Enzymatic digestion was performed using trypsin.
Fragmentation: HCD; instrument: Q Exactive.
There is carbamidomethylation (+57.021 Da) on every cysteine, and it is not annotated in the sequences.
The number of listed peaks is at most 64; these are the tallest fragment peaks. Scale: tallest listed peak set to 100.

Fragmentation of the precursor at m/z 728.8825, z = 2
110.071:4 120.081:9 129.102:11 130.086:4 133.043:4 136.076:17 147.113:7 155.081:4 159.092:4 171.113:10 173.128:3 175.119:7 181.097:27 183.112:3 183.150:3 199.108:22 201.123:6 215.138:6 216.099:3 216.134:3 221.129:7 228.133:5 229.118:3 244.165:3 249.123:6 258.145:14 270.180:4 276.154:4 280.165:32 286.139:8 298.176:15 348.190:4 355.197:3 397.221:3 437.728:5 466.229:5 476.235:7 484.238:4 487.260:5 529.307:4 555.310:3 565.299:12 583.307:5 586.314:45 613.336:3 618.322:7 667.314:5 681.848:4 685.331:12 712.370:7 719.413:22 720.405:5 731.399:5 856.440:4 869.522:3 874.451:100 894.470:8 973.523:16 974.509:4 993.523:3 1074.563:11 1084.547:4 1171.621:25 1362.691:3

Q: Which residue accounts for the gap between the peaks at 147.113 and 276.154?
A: The peaks are 129.041 apart, matching glutamate (E) with residue mass 129.043.

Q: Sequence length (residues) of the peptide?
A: The peptide is 14 residues long.

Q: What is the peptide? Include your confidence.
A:
#1 N[+0.9840]GLPTVPSTIAEEK (confidence 0.98)

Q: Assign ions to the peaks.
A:
| m/z | ion |
|---|---|
| 147.113 | y1 |
| 276.154 | y2 |
| 476.235 | y4 |
| 874.451 | y8 |
| 437.728 | y8^2 |
| 973.523 | y9 |
| 487.260 | y9^2 |
| 1074.563 | y10 |
| 1171.621 | y11 |
| 586.314 | y11^2 |
| 286.139 | b3 |
| 484.238 | b5 |
| 583.307 | b6 |
| 129.102 | y1-H2O |
| 130.086 | y1-NH3 |
| 856.440 | y8-H2O |
| 466.229 | b5-H2O |
| 565.299 | b6-H2O |
| 258.145 | a3 |
| 555.310 | a6 |
| 171.113 | int GL |
| 173.128 | int TV-CO |
| 181.097 | int PT-H2O |
| 183.112 | int TV-H2O |
| 199.108 | int PT |
| 201.123 | int TV |
| 215.138 | int TI |
| 280.165 | int PTV-H2O |
| 298.176 | int PTV |

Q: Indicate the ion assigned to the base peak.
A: The signal at m/z 874.451 corresponds to y8, namely the last 8 residues (PSTIAEEK), charge 1+.

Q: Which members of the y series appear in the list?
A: y1, y2, y4, y8, y9, y10 and y11.